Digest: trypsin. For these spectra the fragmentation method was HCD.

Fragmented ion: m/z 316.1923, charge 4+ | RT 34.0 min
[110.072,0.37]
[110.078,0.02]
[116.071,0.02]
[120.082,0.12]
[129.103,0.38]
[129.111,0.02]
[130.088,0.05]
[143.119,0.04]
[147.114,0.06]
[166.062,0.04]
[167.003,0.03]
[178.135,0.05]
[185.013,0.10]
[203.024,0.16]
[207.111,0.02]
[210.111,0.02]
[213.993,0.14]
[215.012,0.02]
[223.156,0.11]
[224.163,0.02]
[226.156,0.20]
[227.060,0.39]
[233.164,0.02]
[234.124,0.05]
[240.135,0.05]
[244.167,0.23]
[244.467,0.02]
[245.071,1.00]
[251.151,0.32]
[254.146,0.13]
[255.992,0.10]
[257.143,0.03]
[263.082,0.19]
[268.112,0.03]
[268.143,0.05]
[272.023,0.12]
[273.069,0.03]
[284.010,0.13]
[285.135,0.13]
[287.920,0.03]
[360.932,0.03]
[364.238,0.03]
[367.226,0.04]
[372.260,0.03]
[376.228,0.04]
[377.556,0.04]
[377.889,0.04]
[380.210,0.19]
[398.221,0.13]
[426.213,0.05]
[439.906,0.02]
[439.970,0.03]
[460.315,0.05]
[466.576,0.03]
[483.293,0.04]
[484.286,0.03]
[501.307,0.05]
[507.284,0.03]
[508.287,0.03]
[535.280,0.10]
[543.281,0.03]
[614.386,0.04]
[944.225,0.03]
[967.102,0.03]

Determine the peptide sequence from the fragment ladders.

The neutral mass of the precursor (m/z 316.1923, 4+) is 1260.740 Da.

y series (read from the C-terminus; start 19.018, water plus a proton):
y1 147.114: +128.096 = K
y2 244.167: +97.053 = P
y3 372.260: +128.093 = K
y4 501.307: +129.047 = E
y5 614.386: +113.079 = L/I
How far from the last y ion to MH+? 647.36 = a gap that this step does not resolve

b series, N-terminal end first, starting from the mass of a proton (1.007):
b2 251.151: +250.144 = a gap, perhaps H + L/I
b3 364.238: +113.087 = L/I

Joining the ladders at b 364.238 and y 614.386: 284.13 = a gap, perhaps F + H

That gives (250.144 Da)L(284.13 Da)LEKPK; these steps do not settle the rest. Mass does not tell L from I, so L stands for either.

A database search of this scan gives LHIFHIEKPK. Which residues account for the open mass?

LH accounts for the 250.144 gap (calc. 250.143).
FH accounts for the 284.13 gap (calc. 284.127).
Its calculated mass is 1260.734 Da, and the precursor gives 1260.740.

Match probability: 99%
Ions assigned: 147.114 -> y1, 244.167 -> y2, 372.260 -> y3, 501.307 -> y4, 614.386 -> y5, 376.228 -> y6++, 287.920 -> y9++++, 251.151 -> b2, 364.238 -> b3, 129.103 -> y1-H2O, 130.088 -> y1-NH3, 226.156 -> y2-H2O, 483.293 -> y4-H2O, 484.286 -> y4-NH3, 367.226 -> y6-H2O++, 223.156 -> a2, 398.221 -> HIF internal, 508.287 -> HIEK internal, 535.280 -> HIFH internal, 110.072 -> H immonium, 120.082 -> F immonium